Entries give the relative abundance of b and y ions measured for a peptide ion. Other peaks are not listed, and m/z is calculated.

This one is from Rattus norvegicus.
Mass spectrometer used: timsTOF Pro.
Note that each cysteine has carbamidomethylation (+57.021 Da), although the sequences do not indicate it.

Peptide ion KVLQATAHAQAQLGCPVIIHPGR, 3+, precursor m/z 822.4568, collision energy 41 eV
[329.193 23](y3)  [341.255 25](b3)  [444.774 32](y8++)  [466.252 76](y4)  [469.313 38](b4)
[524.790 59](y9++)  [524.799 26](b10++)  [540.350 26](b5)  [560.317 53](b11++)  [579.336 21](y5)
[624.346 65](b12++)  [680.888 100](b13++)  [692.420 37](y6)  [709.390 43](y13++)  [709.399 37](b14++)
[789.414 31](b15++)  [791.489 33](y7)  [849.494 15](b8)  [877.468 30](y16++)  [887.475 11](b17++)
[888.541 28](y8)  [912.986 69](y17++)  [963.510 37](y18++)  [999.029 29](y19++)  [1048.572 10](y9)
[1048.590 28](b10)  [1063.058 43](y20++)  [1105.594 22](y10)  [1119.627 27](b11)  [1218.678 10](y11)
[1247.686 18](b12)  [1346.736 7](y12)  [1545.832 28](y14)

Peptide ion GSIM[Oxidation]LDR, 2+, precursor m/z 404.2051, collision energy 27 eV
[258.145 40](b3)  [290.146 50](y2)  [403.230 72](y3)  [405.180 77](b4)  [550.265 100](y4)
[663.349 93](y5)

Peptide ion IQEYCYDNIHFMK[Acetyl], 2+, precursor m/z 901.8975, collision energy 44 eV
[242.150 100](b2)  [371.193 25](b3)  [467.232 54](y3)  [534.256 8](b4)  [604.291 46](y4)
[694.286 18](b5)  [717.375 54](y5)  [831.418 24](y6)  [857.350 19](b6)  [946.445 15](y7)
[1109.508 23](y8)  [1199.504 32](b9)  [1269.539 30](y9)  [1432.602 32](y10)  [1561.645 20](y11)

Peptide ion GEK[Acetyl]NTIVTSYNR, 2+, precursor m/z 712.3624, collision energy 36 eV
[289.162 49](y2)  [357.177 38](b3)  [452.225 11](y3)  [471.220 38](b4)  [539.257 32](y4)
[572.267 11](b5)  [640.305 100](y5)  [685.352 20](b6)  [739.373 58](y6)  [784.420 33](b7)
[852.457 42](y7)  [885.468 12](b8)  [953.505 57](y8)  [972.500 13](b9)  [1067.548 11](y9)

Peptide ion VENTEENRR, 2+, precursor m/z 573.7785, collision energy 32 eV
[229.118 100](b2)  [331.220 72](y2)  [444.209 69](b4)  [445.263 47](y3)  [573.251 41](b5)
[574.306 70](y4)  [703.348 50](y5)  [804.396 34](y6)  [918.439 12](y7)  [972.438 34](b8)
[1047.481 10](y8)

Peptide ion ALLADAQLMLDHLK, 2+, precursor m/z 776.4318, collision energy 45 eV
[260.197 36](y2)  [298.213 39](b3)  [397.256 72](y3)  [484.277 20](b5)  [512.283 63](y4)
[555.314 27](b6)  [625.367 53](y5)  [683.372 25](b7)  [756.407 30](y6)  [796.456 26](b8)
[869.491 86](y7)  [997.550 100](y8)  [1068.587 33](y9)  [1155.608 17](b11)  [1183.614 27](y10)
[1254.651 43](y11)  [1292.667 15](b12)  [1367.735 17](y12)

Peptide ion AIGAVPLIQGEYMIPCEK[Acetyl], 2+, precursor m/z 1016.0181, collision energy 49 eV
[242.150 9](b3)  [313.187 13](b4)  [318.166 8](y2)  [412.255 10](b5)  [478.197 30](y3)
[509.308 7](b6)  [575.249 100](y4)  [622.392 13](b7)  [688.333 7](y5)  [735.476 6](b8)
[819.374 8](y6)  [863.535 7](b9)  [920.556 6](b10)  [982.437 3](y7)  [1049.599 5](b11)
[1168.501 1](y9)  [1212.662 7](b12)  [1296.560 4](y10)  [1343.703 7](b13)  [1409.644 1](y11)
[1456.787 4](b14)

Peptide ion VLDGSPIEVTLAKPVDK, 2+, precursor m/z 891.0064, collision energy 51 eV
[385.208 65](b4)  [458.261 69](y4)  [586.356 91](y5)  [657.393 14](y6)  [682.377 56](b7)
[770.477 100](y7)  [811.420 71](b8)  [871.525 82](y8)  [970.593 33](y9)  [1099.636 60](y10)
[1124.620 45](b11)  [1212.720 46](y11)  [1309.773 12](y12)  [1396.805 14](y13)  [1568.853 27](y15)